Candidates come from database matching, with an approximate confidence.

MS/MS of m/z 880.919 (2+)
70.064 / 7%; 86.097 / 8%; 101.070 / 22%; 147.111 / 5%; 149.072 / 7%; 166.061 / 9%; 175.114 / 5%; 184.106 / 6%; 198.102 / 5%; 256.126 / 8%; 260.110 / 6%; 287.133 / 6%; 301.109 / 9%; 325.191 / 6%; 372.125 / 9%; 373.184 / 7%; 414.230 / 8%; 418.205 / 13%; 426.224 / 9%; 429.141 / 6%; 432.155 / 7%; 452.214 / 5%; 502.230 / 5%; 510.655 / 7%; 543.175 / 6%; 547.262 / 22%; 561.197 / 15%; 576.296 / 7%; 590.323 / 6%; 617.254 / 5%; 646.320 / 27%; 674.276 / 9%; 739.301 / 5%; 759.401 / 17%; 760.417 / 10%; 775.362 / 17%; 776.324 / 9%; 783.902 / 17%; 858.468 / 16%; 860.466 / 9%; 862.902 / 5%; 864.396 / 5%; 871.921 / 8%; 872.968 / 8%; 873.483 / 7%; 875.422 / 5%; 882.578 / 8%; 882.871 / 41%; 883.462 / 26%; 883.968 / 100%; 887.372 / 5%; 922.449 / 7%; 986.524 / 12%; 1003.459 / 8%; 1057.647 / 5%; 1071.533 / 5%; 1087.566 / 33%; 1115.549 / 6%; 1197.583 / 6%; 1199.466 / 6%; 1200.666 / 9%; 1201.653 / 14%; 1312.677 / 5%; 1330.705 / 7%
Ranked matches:
1. GDQMELTQVLVENER (99%)
Theoretical neutral mass: 1759.8411 Da | Explained intensity: 32% | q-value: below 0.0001 | Source protein: DNA-directed RNA polymerase subunit beta' (rpoC, Q88QP1) | Organism: Pseudomonas putida | Order not shown by the fragments: G1-Q3, V11-E12, N13-R15
Ion assignments:
86.10,imm L/I
101.07,imm Q
287.13,y2-17
301.11,b3
418.21,y3
432.16,b4
502.23,internal QMEL
561.20,b5
646.32,y5
674.28,b6
759.40,y6
858.47,y7
871.92,precursor-18(2+)
986.52,y8
1087.57,y9
1115.55,b10
1197.58,b11-17
1200.67,y10
1312.68,y11-17

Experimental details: Organism(s): Pseudomonas putida KT2440. Sample details: strain: KT2440; material: cell pellet; time: 10 hours. The proteins underwent trypsin digestion. Instrument used: 6550 iFunnel Q-TOF LC/MS.